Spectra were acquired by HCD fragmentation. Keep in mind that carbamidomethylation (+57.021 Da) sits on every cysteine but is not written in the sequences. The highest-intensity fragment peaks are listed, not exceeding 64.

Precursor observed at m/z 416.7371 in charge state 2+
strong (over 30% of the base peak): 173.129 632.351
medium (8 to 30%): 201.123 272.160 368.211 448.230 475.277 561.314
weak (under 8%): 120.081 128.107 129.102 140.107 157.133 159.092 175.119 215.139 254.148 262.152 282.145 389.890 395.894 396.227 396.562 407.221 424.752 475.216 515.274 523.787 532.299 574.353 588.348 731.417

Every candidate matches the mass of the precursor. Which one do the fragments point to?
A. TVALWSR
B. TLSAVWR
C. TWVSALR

(A)
Matched b and y ions by option: 8 for A, 3 for B and 2 for C.

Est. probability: 0.99
Matched peaks: 159.092 (W immonium) | 173.129 (a2) | 175.119 (y1) | 201.123 (b2) | 254.148 (b3-18) | 262.152 (y2) | 272.160 (b3) | 448.230 (y3) | 561.314 (y4) | 632.351 (y5) | 731.417 (y6)